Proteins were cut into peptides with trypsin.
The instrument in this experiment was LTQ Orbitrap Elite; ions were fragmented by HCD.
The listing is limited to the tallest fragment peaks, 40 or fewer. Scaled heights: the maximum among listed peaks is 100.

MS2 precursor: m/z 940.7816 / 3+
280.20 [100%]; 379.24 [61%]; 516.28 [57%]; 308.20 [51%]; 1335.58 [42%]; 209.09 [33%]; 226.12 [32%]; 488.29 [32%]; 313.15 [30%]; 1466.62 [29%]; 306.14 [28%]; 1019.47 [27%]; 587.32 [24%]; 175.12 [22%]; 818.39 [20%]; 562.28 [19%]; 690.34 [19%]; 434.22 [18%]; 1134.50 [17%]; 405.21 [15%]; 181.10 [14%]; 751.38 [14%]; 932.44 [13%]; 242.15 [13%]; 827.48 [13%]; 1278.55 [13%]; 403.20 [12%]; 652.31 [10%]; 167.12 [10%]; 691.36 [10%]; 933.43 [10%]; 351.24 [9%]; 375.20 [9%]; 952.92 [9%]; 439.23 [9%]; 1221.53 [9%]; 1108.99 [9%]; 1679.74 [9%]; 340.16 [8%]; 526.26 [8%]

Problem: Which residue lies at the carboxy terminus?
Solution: Arginine, R.

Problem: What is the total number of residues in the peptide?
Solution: Residues: 27.

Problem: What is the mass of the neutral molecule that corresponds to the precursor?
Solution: The m/z less the proton mass (1.00728), all multiplied by 3, is 2819.323 Da.

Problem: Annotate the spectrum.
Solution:
| m/z | ion |
|---|---|
| 379.24 | internal PPLA |
| 516.28 | b5-NH3 |
| 308.20 | internal PPL |
| 1335.58 | y12 |
| 209.09 | b2-NH3 |
| 226.12 | b2 |
| 313.15 | internal PQS |
| 1466.62 | y13 |
| 306.14 | b3-NH3 |
| 1019.47 | y8 |
| 587.32 | b6-NH3 |
| 175.12 | y1 |
| 818.39 | y6 |
| 562.28 | y4 |
| 690.34 | y5 |
| 434.22 | y3 |
| 1134.50 | y9 |
| 932.44 | y7 |
| 1278.55 | y11 |
| 403.20 | b4-NH3 |
| 952.92 | y18++ |
| 439.23 | internal PQGGV |
| 1221.53 | y10 |
| 1108.99 | y21++ |
| 1679.74 | y16 |
| 340.16 | internal PQGG |

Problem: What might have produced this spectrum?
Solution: QPPPLAPQSPQGGVMGGSN[+0.9840]SNQQQQMR (98%)

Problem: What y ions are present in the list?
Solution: y1, y3, y4, y5, y6, y7, y8, y9, y10, y11, y12, y13, y16, y18 and y21.